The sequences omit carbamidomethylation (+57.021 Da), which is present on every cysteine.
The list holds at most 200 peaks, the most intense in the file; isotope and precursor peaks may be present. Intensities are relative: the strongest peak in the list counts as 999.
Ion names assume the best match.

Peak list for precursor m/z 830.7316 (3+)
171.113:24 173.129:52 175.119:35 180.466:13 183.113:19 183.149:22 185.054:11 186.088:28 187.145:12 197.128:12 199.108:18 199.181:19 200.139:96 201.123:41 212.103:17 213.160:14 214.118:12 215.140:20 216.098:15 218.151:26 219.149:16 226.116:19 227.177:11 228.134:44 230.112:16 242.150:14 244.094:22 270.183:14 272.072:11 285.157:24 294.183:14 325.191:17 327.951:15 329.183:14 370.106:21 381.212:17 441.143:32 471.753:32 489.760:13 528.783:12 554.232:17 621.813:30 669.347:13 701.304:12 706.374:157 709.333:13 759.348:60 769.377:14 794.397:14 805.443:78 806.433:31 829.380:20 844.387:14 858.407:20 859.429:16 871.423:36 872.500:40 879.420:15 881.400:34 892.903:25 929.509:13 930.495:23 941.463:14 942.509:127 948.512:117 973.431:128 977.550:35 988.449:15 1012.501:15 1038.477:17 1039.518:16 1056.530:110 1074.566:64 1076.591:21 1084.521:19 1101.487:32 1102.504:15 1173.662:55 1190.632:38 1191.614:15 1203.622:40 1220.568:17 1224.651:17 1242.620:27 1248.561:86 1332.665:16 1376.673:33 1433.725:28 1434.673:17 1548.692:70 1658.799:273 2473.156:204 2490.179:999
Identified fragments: 175.119 is y1 +R, 706.374 is y6, 805.443 is y7 +V, 942.509 is y8 +H, 471.753 is y8 2+, 1056.530 is y9 +N, 528.783 is y9 2+, 1242.620 is y10 +W, 621.813 is y10 2+, 759.348 is b6, 858.407 is b7 +V, 973.431 is b8 +D, 1101.487 is b9 +Q, 1248.561 is b10 +F, 1548.692 is b12 +WN, 892.903 is b14 2+ +HV, 1039.518 is y9-NH3, 1220.568 is a10, 2490.179 is p
Best match: SRWEEAVDQFWNHVSELTTR [secure]
Mods: none | Chemical formula: C110H160N32O35 | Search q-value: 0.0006 | Protein match: Apolipoprotein Ea (apoea, Q503V2) | Location: 28-47 | Protein's organism: Danio rerio | Neutral mass: 2489.173 Da

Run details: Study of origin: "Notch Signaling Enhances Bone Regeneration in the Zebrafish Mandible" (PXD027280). The sample was taken from Danio rerio. Sample details: material: regenerating mandible tissue. The sample was digested using trypsin. The mass spectrometer was Q Exactive HF. The peak lists were processed by MaxQuant, which moves fragments of known charge to their 1+ m/z.